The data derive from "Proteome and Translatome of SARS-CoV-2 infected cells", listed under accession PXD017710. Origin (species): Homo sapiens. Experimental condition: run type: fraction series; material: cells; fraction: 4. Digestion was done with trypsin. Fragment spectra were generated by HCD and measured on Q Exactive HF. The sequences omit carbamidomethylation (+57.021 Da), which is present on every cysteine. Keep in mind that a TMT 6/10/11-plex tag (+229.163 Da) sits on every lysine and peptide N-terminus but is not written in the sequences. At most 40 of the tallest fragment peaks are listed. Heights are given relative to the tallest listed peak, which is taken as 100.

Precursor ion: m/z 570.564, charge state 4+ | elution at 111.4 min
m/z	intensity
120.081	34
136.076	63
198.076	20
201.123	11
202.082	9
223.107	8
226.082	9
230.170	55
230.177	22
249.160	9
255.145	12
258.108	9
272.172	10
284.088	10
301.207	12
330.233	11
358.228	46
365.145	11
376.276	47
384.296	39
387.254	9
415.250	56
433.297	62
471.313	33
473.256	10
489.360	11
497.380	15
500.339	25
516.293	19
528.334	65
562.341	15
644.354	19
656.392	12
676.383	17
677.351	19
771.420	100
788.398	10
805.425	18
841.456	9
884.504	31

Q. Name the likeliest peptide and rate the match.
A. QLGQDLLNSYIENEGK
ID confidence: 0.99
Could also be: none found

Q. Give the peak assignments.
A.
* 771.420 = b5
* 528.334 = b3
* 136.076 = Imm-Y
* 433.297 = y2
* 230.170 = whole tag
* 376.276 = y1
* 358.228 = b1
* 471.313 = b2
* 884.504 = b6
* 500.339 = a3
* 805.425 = y5
* 676.383 = y4
* 562.341 = y3
* 656.392 = b4
* 365.145 = internal NSY
* 330.233 = a1
* 788.398 = y5-NH3
* 202.082 = internal NS

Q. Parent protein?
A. Heat shock 70 kDa protein 4L (HSPA4L, O95757), residues 591 to 606.

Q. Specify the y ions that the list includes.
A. y1, y2, y3, y4 and y5.

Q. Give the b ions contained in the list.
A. b1, b2, b3, b4, b5 and b6.